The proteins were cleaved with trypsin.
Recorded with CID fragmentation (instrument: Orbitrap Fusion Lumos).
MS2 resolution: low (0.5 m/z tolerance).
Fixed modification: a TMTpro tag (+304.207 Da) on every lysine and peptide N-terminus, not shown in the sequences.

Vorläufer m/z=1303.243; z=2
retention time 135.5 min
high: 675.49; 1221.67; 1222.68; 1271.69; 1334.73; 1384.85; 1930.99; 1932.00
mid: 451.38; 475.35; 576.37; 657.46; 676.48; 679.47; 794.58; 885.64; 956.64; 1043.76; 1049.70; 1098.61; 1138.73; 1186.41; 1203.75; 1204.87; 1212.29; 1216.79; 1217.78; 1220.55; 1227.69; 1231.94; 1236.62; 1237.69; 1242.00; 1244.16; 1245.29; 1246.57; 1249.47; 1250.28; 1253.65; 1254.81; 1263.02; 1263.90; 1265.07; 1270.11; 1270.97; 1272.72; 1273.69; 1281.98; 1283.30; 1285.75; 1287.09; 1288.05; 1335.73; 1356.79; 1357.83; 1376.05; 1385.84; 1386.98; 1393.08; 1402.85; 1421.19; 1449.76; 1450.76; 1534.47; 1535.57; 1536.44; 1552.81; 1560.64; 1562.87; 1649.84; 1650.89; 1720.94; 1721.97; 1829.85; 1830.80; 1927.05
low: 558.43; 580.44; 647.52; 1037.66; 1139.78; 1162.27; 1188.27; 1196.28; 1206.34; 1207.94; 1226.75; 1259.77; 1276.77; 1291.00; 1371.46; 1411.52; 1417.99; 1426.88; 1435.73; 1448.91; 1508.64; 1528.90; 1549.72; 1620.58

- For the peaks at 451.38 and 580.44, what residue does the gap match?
  For a gap of 129.06, the match is glutamate (E), with residue mass 129.04.

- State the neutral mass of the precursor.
  2604.471 Da, found by subtracting 1.00728 from the m/z and multiplying the difference by 2.

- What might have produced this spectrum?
  GLTVPIASIDIPSGWDVEK, probability 0.99

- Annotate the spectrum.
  {"y1": 451.38, "b2": 475.35, "b3-H2O": 558.43, "b3": 576.37, "y2": 580.44, "a4": 647.52, "b4-H2O": 657.46, "b4": 675.49, "b4 isotope": 676.48, "y3": 679.47, "y4": 794.58, "b6": 885.64, "b7": 956.64, "y6": 1037.66, "b8": 1043.76, "b9-H2O": 1138.73, "b9-H2O isotope": 1139.78, "y8": 1221.67, "y8 isotope": 1222.68, "b10-H2O": 1253.65, "b10": 1271.69, "b10 isotope": 1272.72, "y9": 1334.73, "y9 isotope": 1335.73, "b11": 1384.85, "b11 isotope": 1385.84, "y10": 1449.76, "y10 isotope": 1450.76, "y11": 1562.87, "y12": 1649.84, "y12 isotope": 1650.89, "y13": 1720.94, "y13 isotope": 1721.97, "b16": 1927.05, "y15": 1930.99, "y15 isotope": 1932.00}